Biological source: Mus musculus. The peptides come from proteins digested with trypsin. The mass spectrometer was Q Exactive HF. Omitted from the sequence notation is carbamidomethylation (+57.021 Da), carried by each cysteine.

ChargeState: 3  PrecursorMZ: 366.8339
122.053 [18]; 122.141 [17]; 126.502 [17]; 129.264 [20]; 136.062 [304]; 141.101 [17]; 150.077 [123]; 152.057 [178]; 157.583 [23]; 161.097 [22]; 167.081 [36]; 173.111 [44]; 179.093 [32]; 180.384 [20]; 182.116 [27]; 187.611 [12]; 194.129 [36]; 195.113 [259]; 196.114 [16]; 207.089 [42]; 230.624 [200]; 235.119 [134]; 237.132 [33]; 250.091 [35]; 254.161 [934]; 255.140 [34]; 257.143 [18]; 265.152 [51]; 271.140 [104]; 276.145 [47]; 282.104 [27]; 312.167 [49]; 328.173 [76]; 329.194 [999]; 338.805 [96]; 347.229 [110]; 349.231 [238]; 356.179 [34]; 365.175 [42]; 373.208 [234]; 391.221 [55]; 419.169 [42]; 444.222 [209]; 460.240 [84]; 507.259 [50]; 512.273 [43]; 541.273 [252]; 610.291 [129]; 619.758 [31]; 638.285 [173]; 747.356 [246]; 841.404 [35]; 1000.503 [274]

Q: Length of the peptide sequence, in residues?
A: Length: 9 residues.

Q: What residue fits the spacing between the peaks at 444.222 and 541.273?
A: Subtraction gives 97.051, which matches the residue mass of proline (P) (97.053).

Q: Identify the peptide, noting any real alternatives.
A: RPHS(ph)PDGPR
Match confidence: 99%

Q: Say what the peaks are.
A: 329.194 [y3], 254.161 [b2], 541.273 [y5], 747.356 [y7-H3PO4], 373.208 [b3-H2O], 444.222 [y4], 230.624 [b4-H3PO4^2+], 235.119 [PH internal], 610.291 [y6-H3PO4], 271.140 [y5^2+], 460.240 [b4-H3PO4], 391.221 [b3], 312.167 [y3-NH3], 365.175 [b7-H3PO4^2+], 237.132 [b2-NH3], 196.114 [b3^2+]